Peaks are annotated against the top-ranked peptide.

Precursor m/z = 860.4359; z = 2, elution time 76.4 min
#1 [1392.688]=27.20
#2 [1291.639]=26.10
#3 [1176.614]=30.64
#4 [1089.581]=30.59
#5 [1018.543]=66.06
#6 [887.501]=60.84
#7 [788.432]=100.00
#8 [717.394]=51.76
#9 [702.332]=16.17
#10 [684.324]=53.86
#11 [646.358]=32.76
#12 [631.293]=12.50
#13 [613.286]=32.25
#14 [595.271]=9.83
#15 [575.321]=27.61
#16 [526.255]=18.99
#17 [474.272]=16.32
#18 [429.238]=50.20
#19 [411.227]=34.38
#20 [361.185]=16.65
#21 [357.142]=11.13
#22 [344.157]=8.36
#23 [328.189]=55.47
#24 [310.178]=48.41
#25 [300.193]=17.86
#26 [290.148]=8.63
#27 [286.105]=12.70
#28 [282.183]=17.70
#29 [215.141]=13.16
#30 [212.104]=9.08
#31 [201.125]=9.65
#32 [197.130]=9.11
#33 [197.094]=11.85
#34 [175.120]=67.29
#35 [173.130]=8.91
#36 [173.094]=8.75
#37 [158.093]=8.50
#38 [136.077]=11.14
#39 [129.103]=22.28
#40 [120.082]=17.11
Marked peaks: [(175.120, "y1"), (290.148, "y2"), (361.185, "y3"), (474.272, "y4"), (575.321, "y5"), (646.358, "y6"), (717.394, "y7"), (788.432, "y8"), (887.501, "y9"), (1018.543, "y10"), (1089.581, "y11"), (1176.614, "y12"), (1291.639, "y13"), (1392.688, "y14"), (328.189, "b3"), (429.238, "b4"), (631.293, "b6"), (702.332, "b7"), (158.093, "y1-NH3"), (344.157, "y3-NH3"), (197.094, "b2-H2O"), (310.178, "b3-H2O"), (411.227, "b4-H2O"), (526.255, "b5-H2O"), (613.286, "b6-H2O"), (684.324, "b7-H2O"), (300.193, "a3"), (173.094, "int(AT)"), (173.130, "int(SI-CO)"), (197.130, "int(IT-H2O)"), (201.125, "int(SI)"), (215.141, "int(IT)")]
Best candidate: [Formyl]-VSITDSAMVAAATLADR
Reliability: 90%
Next best: nothing close
Mods: formylation on the N-terminus
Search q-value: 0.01
Protein: ATP-dependent Clp protease ATP-binding subunit ClpC1 (clpC1, A0R574)
Organism: Mycolicibacterium smegmatis

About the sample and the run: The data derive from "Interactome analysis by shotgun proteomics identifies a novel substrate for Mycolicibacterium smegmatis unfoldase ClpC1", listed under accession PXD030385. Taxon: Mycolicibacterium smegmatis MC2 155. Experimental condition: strain: MC2155; treatment: anti-FLAG co-immunoprecipitation. The protease here was trypsin. The experiment used Q Exactive as its mass spectrometer.